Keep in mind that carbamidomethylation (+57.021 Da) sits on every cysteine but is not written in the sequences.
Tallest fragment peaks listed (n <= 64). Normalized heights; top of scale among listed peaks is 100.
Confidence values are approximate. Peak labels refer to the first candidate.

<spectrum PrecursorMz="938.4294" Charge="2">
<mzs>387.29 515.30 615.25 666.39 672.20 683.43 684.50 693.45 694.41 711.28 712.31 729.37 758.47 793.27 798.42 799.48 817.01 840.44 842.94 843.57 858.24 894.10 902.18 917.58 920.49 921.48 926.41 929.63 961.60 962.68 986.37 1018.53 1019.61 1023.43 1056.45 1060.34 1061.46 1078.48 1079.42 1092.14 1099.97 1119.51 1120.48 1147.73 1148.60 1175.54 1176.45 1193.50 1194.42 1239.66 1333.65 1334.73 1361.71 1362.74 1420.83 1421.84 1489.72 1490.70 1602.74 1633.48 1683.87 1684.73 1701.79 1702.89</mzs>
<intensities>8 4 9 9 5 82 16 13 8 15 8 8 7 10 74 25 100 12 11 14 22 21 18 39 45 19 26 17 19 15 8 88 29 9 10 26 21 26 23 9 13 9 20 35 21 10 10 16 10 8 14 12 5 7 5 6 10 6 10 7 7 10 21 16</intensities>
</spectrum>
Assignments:
m/z 387.29: y3
m/z 666.39: y6-NH3
m/z 683.43: y6
m/z 684.50: y6 13C
m/z 711.28: b6-H2O
m/z 729.37: b6
m/z 798.42: y7
m/z 799.48: y7 13C
m/z 817.01: y14²⁺
m/z 840.44: b7-H2O
m/z 858.24: b7
m/z 929.63: p-H2O²⁺
m/z 961.60: y8
m/z 962.68: y8 13C
m/z 1018.53: y9
m/z 1019.61: y9 13C
m/z 1060.34: b9-H2O
m/z 1061.46: b9-H2O 13C
m/z 1078.48: b9
m/z 1147.73: y10
m/z 1148.60: y10 13C
m/z 1175.54: b10-H2O
m/z 1193.50: b10
m/z 1194.42: b10 13C
m/z 1333.65: y11
m/z 1334.73: y11 13C
m/z 1361.71: b12
m/z 1420.83: y12
m/z 1489.72: b13
m/z 1490.70: b13 13C
m/z 1602.74: b14
m/z 1683.87: b15-H2O
m/z 1684.73: b15-NH3
m/z 1701.79: b15
m/z 1702.89: b15 13C
Proposed sequence: [+42.0106]-SNPDSWEGYDPAQLVR [80%]; or another sequence or form [20%]

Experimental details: organism=Arabidopsis thaliana. Cleaved with trypsin. Acquisition was done on LTQ Orbitrap Velos. Fragment tolerance: 0.5 m/z.